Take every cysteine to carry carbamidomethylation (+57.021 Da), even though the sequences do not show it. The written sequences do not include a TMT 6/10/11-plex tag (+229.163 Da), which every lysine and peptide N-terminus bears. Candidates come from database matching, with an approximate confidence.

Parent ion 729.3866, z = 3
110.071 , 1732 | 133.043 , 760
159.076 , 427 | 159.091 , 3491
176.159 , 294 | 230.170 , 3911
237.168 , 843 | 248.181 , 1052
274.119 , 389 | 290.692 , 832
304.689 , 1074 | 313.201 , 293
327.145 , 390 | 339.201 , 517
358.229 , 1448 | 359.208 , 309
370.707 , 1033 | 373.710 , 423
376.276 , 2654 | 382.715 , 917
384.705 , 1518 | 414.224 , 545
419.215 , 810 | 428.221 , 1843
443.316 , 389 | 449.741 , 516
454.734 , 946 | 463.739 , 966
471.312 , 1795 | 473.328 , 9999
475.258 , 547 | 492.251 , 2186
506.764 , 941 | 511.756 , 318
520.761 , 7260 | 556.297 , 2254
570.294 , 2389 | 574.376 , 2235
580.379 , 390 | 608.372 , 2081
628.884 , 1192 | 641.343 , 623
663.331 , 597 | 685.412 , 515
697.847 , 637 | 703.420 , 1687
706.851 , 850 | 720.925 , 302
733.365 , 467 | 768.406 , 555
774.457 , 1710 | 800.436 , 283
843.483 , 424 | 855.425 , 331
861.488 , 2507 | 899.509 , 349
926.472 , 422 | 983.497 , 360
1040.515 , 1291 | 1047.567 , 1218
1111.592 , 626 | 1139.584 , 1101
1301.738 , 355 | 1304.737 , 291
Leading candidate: QIHCSAGGVWSAETPK - very strong
PTMs: only the fixed ones; Precursor mass error: +1.1 ppm; Explained intensity: 82%; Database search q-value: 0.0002; Taxon: Bos taurus; Stretches of unproven order: none
Assigned peaks:
110.071 , 1732 = immonium H | 133.043 , 760 = immonium C(cam)
159.076 , 427 = SA internal | 159.091 , 3491 = immonium W
176.159 , 294 = ? | 230.170 , 3911 = cleaved tag
237.168 , 843 = y2^2 | 248.181 , 1052 = ?
274.119 , 389 = WS internal | 290.692 , 832 = ?
304.689 , 1074 = b3^2 | 313.201 , 293 = ?
327.145 , 390 = ? | 339.201 , 517 = ?
358.229 , 1448 = b1 | 359.208 , 309 = ?
370.707 , 1033 = ? | 373.710 , 423 = ?
376.276 , 2654 = y1 | 382.715 , 917 = ?
384.705 , 1518 = b4^2 | 414.224 , 545 = ?
419.215 , 810 = b5-18^2 | 428.221 , 1843 = b5^2
443.316 , 389 = a2 | 449.741 , 516 = ?
454.734 , 946 = b6-18^2 | 463.739 , 966 = b6^2
471.312 , 1795 = b2 | 473.328 , 9999 = y2
475.258 , 547 = ? | 492.251 , 2186 = b7^2
506.764 , 941 = ? | 511.756 , 318 = b8-18^2
520.761 , 7260 = b8^2 | 556.297 , 2254 = ?
570.294 , 2389 = b9^2 | 574.376 , 2235 = y3
580.379 , 390 = a3 | 608.372 , 2081 = b3
628.884 , 1192 = ? | 641.343 , 623 = ?
663.331 , 597 = b10^2 | 685.412 , 515 = y4-18
697.847 , 637 = b11-18^2 | 703.420 , 1687 = y4
706.851 , 850 = b11^2 | 720.925 , 302 = ?
733.365 , 467 = b12-18^2 | 768.406 , 555 = b4
774.457 , 1710 = y5 | 800.436 , 283 = ?
843.483 , 424 = y6-18 | 855.425 , 331 = ?
861.488 , 2507 = y6 | 899.509 , 349 = ?
926.472 , 422 = b6 | 983.497 , 360 = b7
1040.515 , 1291 = b8 | 1047.567 , 1218 = y7
1111.592 , 626 = a9 | 1139.584 , 1101 = b9
1301.738 , 355 = ? | 1304.737 , 291 = ?

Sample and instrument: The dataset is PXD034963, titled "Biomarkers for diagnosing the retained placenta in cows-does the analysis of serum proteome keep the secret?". Biological source: Bos taurus. The sample: material: serum; time: 12-24 h after calving; mixed groups: retained placenta and physiologic puerperium samples plus pooled internal standard. The proteins were cleaved with trypsin. Spectra from Q Exactive.